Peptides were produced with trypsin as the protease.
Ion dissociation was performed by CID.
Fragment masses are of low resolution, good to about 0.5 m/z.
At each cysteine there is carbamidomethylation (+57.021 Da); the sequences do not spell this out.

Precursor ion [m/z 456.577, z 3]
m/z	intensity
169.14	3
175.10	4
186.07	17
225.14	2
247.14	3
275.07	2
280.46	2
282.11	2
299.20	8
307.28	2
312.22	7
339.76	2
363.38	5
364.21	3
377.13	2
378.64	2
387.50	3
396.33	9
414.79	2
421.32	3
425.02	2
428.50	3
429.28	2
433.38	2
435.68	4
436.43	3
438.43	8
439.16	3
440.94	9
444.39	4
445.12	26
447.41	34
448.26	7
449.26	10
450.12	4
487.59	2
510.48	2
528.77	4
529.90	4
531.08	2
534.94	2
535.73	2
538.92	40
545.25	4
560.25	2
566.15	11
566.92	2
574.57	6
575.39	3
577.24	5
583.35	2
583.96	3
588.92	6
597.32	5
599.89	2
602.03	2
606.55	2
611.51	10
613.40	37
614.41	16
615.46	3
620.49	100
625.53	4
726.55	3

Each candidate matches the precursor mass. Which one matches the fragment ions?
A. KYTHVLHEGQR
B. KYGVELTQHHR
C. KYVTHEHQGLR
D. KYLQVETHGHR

B fits best. b and y ion matches: 5 for A, 13 for B, 7 for C and 6 for D.

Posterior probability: 99%
Peak annotations: 312.22 y(2); 396.33 y(6)²⁺ or b(7)²⁺; 449.26 y(3); 528.77 b(9)²⁺; 538.92 y(9)²⁺; 597.32 b(10)²⁺; 611.51 y(10)-H2O²⁺; 620.49 y(10)²⁺